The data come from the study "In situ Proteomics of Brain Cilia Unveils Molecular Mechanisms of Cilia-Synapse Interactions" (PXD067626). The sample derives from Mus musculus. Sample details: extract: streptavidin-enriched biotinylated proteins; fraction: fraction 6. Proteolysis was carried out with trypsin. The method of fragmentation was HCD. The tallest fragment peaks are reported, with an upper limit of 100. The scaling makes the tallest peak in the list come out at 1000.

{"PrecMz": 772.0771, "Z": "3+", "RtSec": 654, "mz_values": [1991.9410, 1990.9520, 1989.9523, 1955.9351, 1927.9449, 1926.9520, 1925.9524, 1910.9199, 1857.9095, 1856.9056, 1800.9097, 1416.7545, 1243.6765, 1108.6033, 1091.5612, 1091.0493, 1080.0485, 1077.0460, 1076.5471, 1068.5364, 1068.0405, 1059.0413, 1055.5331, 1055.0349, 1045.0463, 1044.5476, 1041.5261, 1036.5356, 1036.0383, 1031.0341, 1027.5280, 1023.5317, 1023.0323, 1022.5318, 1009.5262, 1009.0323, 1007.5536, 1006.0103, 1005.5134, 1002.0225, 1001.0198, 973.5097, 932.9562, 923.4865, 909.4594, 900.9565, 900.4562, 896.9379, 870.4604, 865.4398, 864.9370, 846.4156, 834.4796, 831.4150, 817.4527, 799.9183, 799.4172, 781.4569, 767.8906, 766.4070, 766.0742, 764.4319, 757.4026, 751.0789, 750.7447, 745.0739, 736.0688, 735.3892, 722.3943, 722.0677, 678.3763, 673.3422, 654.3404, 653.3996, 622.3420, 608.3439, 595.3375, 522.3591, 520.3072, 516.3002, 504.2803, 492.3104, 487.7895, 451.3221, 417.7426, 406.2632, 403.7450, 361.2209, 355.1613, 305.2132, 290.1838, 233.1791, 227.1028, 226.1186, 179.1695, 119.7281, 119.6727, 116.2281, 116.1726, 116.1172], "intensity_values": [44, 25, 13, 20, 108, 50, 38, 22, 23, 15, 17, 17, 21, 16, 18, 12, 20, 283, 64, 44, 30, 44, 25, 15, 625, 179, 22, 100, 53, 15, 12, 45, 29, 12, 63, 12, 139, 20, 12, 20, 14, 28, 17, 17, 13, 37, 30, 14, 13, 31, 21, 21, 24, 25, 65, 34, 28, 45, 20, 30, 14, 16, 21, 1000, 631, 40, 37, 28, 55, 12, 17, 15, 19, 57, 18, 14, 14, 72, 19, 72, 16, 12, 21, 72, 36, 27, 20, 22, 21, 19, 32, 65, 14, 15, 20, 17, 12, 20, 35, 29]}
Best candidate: [TMTpro]-TNGTRPQM[Oxidation]TPEQMAK[TMTpro] (90%)
Modified residues: a TMTpro tag on the N-terminus, oxidation on M8 and a TMTpro tag on K15; Matched intensity: 44%; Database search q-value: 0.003; Order not fixed by the main ion series: G3-T4, P6-M8, P10-E11
Labelled peaks:
751.0789 → precursor-CH4SO^3 isotope
750.7447 → precursor-CH4SO^3
1007.5536 → y6
451.3221 → y1
522.3591 → y2
817.4527 → b5-NH3
653.3996 → y3
781.4569 → y4
417.7426 → b5^2
766.4070 → precursor-NH3^3
406.2632 → b1
831.4150 → b12^2
834.4796 → b5
1243.6765 → b9-CH4SO
654.3404 → b9^2
305.2132 → cleaved tag
520.3072 → b2
1416.7545 → y10-CH4SO
678.3763 → b4
504.2803 → y6^2
1108.6033 → y7
764.4319 → y4-NH3
896.9379 → b13^2
766.0742 → precursor-H2O^3
492.3104 → a2